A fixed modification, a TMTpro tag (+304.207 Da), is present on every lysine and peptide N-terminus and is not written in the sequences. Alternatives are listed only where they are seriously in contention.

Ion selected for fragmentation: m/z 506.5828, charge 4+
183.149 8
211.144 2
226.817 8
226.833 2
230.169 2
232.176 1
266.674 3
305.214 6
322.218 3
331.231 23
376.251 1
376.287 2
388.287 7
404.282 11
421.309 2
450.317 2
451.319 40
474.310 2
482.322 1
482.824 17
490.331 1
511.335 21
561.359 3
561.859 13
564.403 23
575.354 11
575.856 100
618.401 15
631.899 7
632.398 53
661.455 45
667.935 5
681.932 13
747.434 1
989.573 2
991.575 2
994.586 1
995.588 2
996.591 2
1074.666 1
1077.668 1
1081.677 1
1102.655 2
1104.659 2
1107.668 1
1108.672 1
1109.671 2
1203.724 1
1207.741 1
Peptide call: VQKGELVPLK
P(correct): 0.99
PTMs: only the fixed ones
Elemental formula: C75[13C]21H166N16[15N]6O23
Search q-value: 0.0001
From protein: EF-hand domain-containing protein (Bd2723, Q6MJP7)
Peak assignments:
183.149 8 internal PL-CO
211.144 2 internal PL
226.817 8 ?
226.833 2 ?
230.169 2 ?
232.176 1 ?
266.674 3 ?
305.214 6 tag ion
322.218 3 ?
331.231 23 y3++
376.251 1 ?
376.287 2 a1+
388.287 7 ?
404.282 11 b1+
421.309 2 ?
450.317 2 ?
451.319 40 y1+
474.310 2 b3-NH3++
482.322 1 ?
482.824 17 b3++
490.331 1 internal KG
511.335 21 b4++
561.359 3 ?
561.859 13 ?
564.403 23 y2+
575.354 11 ?
575.856 100 b5++
618.401 15 ?
631.899 7 ?
632.398 53 b6++
661.455 45 y3+
667.935 5 ?
681.932 13 b7++
747.434 1 internal QKGE
989.573 2 ?
991.575 2 ?
994.586 1 ?
995.588 2 ?
996.591 2 ?
1074.666 1 ?
1077.668 1 ?
1081.677 1 ?
1102.655 2 ?
1104.659 2 ?
1107.668 1 ?
1108.672 1 ?
1109.671 2 ?
1203.724 1 ?
1207.741 1 ?

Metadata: The sample under study is from Bdellovibrio bacteriovorus HD100. Conditions of this sample: strain: HD100 and K-12 MG1655; material: cell pellet; genotype: wild type; medium: Ca/HEPES buffer. Digestion enzyme: trypsin. Spectrometer: Orbitrap Fusion Lumos.